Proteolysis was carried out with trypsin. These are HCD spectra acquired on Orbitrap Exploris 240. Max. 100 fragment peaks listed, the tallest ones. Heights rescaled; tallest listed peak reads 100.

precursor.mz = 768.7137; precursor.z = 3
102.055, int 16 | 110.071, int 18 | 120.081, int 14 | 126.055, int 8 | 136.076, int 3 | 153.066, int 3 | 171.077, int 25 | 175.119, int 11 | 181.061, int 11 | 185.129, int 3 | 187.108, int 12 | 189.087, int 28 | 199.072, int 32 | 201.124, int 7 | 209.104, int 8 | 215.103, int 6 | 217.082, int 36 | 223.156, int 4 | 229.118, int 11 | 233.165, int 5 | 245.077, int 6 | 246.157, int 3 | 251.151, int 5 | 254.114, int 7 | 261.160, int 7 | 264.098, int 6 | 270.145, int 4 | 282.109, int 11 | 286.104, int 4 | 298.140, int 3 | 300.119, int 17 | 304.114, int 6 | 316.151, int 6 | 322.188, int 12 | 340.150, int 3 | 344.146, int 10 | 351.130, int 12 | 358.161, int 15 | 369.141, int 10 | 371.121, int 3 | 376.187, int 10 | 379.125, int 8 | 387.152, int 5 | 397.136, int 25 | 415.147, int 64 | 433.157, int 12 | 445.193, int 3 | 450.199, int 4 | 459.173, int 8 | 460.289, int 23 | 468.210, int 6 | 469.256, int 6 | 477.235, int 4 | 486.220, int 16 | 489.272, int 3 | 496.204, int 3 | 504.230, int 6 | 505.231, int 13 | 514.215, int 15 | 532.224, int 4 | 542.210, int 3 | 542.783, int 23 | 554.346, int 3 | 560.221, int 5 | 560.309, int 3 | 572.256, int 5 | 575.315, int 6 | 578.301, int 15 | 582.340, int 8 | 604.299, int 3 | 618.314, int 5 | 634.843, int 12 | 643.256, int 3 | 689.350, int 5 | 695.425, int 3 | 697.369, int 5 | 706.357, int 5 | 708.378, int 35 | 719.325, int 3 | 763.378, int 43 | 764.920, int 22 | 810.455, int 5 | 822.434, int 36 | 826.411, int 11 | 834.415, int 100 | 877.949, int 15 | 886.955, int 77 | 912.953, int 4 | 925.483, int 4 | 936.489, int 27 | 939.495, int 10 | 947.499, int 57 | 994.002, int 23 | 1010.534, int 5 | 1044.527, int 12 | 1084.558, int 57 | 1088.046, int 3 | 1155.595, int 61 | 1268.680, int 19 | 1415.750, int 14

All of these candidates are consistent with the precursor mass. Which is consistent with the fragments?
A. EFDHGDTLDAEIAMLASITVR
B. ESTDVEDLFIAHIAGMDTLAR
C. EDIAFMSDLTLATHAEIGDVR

The answer is B, ESTDVEDLFIAHIAGMDTLAR.

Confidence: 99%
Annotated peaks:
- 175.119: y1
- 246.157: y2
- 460.289: y4
- 575.315: y5
- 706.357: y6
- 763.378: y7
- 834.415: y8
- 947.499: y9
- 1084.558: y10
- 542.783: y10^2+
- 1155.595: y11
- 578.301: y11^2+
- 1268.680: y12
- 634.843: y12^2+
- 1415.750: y13
- 708.378: y13^2+
- 764.920: y14^2+
- 822.434: y15^2+
- 886.955: y16^2+
- 936.489: y17^2+
- 994.002: y18^2+
- 1044.527: y19^2+
- 1088.046: y20^2+
- 217.082: b2
- 433.157: b4
- 532.224: b5
- 877.949: y16-H2O^2+
- 199.072: b2-H2O
- 300.119: b3-H2O
- 415.147: b4-H2O
- 514.215: b5-H2O
- 643.256: b6-H2O
- 102.055: a1
- 189.087: a2
- 504.230: a5
- 185.129: internal IA
- 187.108: internal DV-CO
- 201.124: internal VE-CO
- 209.104: internal AH
- 215.103: internal DV
- 223.156: internal HI-CO
- 229.118: internal VE
- 233.165: internal LF-CO
- 245.077: internal ED
- 251.151: internal HI
- 261.160: internal LF
- 286.104: internal STD-H2O
- 298.140: internal TDV-H2O
- 304.114: internal STD
- 316.151: internal TDV
- 322.188: internal IAH
- 340.150: internal EDL-H2O
- 344.146: internal DVE
- 358.161: internal EDL
- 376.187: internal DLF
- 445.193: internal TDVE
- 459.173: internal DVED
- 469.256: internal FIAH
- 489.272: internal DLFI
- 505.231: internal EDLF
- 110.071: H immonium
- 120.081: F immonium